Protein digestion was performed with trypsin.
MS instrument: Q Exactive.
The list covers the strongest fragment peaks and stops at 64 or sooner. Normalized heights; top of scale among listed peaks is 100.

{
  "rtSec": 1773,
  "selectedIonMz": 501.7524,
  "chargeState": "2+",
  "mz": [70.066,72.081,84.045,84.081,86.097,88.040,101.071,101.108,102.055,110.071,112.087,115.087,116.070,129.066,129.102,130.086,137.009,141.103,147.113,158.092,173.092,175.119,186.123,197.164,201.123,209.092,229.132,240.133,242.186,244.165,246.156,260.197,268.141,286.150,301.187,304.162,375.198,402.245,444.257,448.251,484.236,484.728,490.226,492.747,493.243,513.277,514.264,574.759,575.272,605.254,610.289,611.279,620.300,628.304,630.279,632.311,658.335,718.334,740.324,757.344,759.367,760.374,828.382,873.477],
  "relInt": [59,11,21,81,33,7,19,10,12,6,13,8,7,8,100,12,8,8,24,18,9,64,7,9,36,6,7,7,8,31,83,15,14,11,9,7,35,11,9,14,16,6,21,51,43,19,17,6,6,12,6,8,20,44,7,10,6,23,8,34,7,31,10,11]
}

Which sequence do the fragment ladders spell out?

The precursor sits at m/z 501.7524 with charge 2+, so the neutral mass is 1001.490 Da.

y series | from C-terminus | start H2O + H+ (19.018):
y1 175.119: +156.101 = R
y2 246.156: +71.037 = A
y3 375.198: +129.042 = E
y4 490.226: +115.028 = D
y5 605.254: +115.028 = D
y6 718.334: +113.080 = L/I
Mass difference, last y ion to MH+: 284.16 = tentatively Q + R, order unknown

b ions, from the N-terminus, starting at a proton (1.007):
b? 513.277: +512.270 = a gap that this step does not resolve
b? 628.304: +115.027 = D
b? 757.344: +129.040 = E
b? 828.382: +71.038 = A
Between the last b ion and the whole peptide (MH+ - H2O): 156.10 = R

From these steps alone: <284.16>LDDEAR. Any L could be I.

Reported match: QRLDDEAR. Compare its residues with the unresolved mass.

QR accounts for the 284.16 gap (calc. 284.160).
Whole peptide: calculated 1001.489 Da, measured 1001.490.

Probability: 0.99
Assigned peaks:
ion	m/z
y2	246.16
y1	175.12
precursor-H2O++	492.75
b5	628.30
precursor-NH3++	493.24
y3	375.20
b6	757.34
immonium L/I	86.10
y6	718.33
immonium E-H2O	84.05
y4	490.23
a1	101.07
b4	513.28
y1-NH3	158.09
b2-NH3	268.14
immonium R-NH3	112.09
immonium E	102.06
y5	605.25
b7	828.38
b5-NH3	611.28
b6-NH3	740.32
y2-NH3	229.13
immonium D	88.04
b5-H2O	610.29